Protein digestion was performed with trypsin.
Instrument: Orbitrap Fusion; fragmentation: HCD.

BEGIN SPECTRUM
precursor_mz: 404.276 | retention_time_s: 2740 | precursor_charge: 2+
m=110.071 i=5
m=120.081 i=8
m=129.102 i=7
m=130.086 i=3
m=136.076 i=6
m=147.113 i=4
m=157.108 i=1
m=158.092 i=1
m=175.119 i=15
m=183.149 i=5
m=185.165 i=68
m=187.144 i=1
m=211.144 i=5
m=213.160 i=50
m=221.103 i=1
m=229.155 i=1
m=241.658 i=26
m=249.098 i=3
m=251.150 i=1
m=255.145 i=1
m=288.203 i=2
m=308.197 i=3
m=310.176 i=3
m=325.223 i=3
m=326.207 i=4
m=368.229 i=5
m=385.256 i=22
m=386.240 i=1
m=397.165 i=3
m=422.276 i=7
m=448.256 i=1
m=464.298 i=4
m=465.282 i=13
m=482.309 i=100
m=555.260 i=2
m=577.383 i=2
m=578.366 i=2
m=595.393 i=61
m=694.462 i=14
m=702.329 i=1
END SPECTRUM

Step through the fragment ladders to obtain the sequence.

A neutral mass of 806.537 Da follows from the precursor at m/z 404.276 with charge 2+.

From a start of water plus a proton (19.018), the y ions read from the C-terminal end:
y1 175.119: +156.101 = R
y2 288.203: +113.084 = L/I
y3 385.256: +97.053 = P
y4 482.309: +97.053 = P
y5 595.393: +113.084 = L/I
y6 694.462: +99.069 = V
Last y ion to whole peptide (MH+): 113.08 = L/I

matched_peptide = IVIPPLR; calculated_mass = 806.538 Da. The masses do not tell L from I, so that choice is not read from the ladders.

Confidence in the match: high, 99%
Peak annotations:
| m/z | ion |
|---|---|
| 482.309 | y4 |
| 185.165 | a2 |
| 595.393 | y5 |
| 213.160 | b2 |
| 241.658 | y4++ |
| 385.256 | y3 |
| 175.119 | y1 |
| 694.462 | y6 |
| 465.282 | y4-NH3 |
| 211.144 | internal-IP |
| 368.229 | y3-NH3 |
| 183.149 | internal-IP-CO |
| 464.298 | y4-H2O |
| 308.197 | internal-IPP |
| 578.366 | y5-NH3 |
| 288.203 | y2 |
| 157.108 | y1-H2O |
| 158.092 | y1-NH3 |